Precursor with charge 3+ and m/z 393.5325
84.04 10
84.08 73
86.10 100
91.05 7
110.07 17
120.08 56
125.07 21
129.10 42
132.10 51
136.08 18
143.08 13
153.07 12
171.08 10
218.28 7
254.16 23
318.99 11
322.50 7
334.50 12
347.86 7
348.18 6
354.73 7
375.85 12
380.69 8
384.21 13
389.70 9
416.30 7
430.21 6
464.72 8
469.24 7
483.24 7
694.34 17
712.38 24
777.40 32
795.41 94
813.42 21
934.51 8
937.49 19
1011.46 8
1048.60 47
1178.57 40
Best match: RPKENSM(ox)STL
Certainty: 0.90
Modified residues: oxidation on M7 | Theoretical neutral mass: 1177.5761 Da | Precursor mass error: -0.4 ppm | Share of listed intensity explained: 45% | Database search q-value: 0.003 | Protein match: E3 ubiquitin-protein ligase MARCHF7 (MARCHF7, Q9H992) | Protein positions: 185-194 | Taxon: Homo sapiens | Measured neutral mass: 1177.576 Da
Annotation: 86.10 imm(L/I); 795.41 b7-CH4SO; 84.08 imm(K-NH3); 132.10 y1; 712.38 b6; 254.16 b2; 84.04 imm(E-H2O); 464.72 b8-H2O 2+; 469.24 int PKEN; 348.18 b6-NH3 2+; 430.21 b7 2+

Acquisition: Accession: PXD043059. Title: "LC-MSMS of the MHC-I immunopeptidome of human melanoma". Sample organism: Homo sapiens. Conditions of this sample: extract: MHC class I immunoprecipitated peptides. The analysis was done without digesting the sample with a protease. Acquisition instrument: orbitrap.